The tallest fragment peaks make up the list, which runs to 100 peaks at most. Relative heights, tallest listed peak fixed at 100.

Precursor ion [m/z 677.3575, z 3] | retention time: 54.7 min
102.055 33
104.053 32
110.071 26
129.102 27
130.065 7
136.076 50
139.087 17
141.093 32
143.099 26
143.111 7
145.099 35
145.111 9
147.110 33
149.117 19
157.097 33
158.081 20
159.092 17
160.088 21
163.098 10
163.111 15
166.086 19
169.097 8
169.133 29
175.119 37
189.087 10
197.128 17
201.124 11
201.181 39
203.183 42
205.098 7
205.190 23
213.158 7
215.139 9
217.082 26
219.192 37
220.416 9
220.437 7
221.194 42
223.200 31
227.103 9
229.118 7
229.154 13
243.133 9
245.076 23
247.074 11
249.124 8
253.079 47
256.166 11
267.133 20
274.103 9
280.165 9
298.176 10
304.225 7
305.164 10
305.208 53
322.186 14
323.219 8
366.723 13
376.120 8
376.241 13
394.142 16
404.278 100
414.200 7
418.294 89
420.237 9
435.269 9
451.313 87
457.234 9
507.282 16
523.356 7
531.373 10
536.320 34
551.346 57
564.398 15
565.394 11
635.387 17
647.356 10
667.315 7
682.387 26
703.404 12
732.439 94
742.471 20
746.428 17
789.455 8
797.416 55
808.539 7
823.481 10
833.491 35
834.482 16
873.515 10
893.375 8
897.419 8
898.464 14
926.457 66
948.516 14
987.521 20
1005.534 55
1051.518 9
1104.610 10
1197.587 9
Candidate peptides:
- (+304.21)-VFMDEVGDTPVTIFR (confidence 0.99)
Molecular formula: C85[13C]7H144N21[15N]O27S | Calculated mass: 2029.0497 Da | Error: +0.5 ppm | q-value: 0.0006 | Protein's organism: Penaeus vannamei | Observed mass: 2029.051 Da
Interpreted peaks:
* 404.278 = b1
* 732.439 = y6
* 926.457 = b5
* 551.346 = b2
* 797.416 = b4
* 1005.534 = y9
* 175.119 = y1
* 833.491 = y7
* 536.320 = y4
* 102.055 = immonium E
* 104.053 = immonium M
* 682.387 = b3
* 987.521 = y9-H2O
* 635.387 = y5
* 394.142 = internal-FMD
* 322.186 = y2
* 898.464 = a5
* 948.516 = y8
* 366.723 = y6++
* 298.176 = internal-TPV
* 305.164 = y2-NH3
* 1104.610 = y10
* 274.103 = internal-GDT
* 280.165 = internal-TPV-H2O
* 435.269 = y3
* 1197.587 = b8
* 376.120 = internal-MDE
* 523.356 = a2

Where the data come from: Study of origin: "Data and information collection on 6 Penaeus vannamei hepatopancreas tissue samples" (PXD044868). Taxonomy: Penaeus vannamei. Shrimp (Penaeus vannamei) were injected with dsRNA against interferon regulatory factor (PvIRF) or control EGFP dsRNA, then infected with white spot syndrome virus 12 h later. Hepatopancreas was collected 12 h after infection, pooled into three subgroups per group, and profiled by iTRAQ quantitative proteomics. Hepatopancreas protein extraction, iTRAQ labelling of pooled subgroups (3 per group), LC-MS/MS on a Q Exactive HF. Conditions of this sample: material: hepatopancreas; treatment: white spot syndrome virus infection; time: 12 h post infection. Enzyme: trypsin. Acquired on Q Exactive HF.